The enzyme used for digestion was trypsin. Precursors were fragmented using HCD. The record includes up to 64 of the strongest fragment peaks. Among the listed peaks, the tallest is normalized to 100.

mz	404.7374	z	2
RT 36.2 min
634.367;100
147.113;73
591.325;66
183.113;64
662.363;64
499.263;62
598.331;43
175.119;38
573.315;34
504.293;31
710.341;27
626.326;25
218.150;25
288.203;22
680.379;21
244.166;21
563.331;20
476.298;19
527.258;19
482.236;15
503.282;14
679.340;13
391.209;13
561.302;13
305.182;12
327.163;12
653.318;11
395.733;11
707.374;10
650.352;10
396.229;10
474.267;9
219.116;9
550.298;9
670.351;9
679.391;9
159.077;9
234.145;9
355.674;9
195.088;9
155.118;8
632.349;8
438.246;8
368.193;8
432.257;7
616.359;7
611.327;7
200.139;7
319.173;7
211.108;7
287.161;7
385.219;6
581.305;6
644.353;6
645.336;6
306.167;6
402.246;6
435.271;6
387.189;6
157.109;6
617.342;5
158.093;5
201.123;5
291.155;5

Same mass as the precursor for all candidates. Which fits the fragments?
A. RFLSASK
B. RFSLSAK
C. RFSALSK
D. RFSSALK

The answer is B. Matches (b and y ions) = 5 for A, 7 for B, 4 for C and 3 for D.

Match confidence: 90%
Fragment annotation:
147.113 y1
218.150 y2
305.182 y3
391.209 b3
504.293 b4
591.325 b5
662.363 b6
200.139 y2-H2O
201.123 y2-NH3
573.315 b5-H2O
287.161 b5-H2O++
644.353 b6-H2O
645.336 b6-NH3
476.298 a4
563.331 a5
634.367 a6
395.733 p-H2O++
159.077 int. SA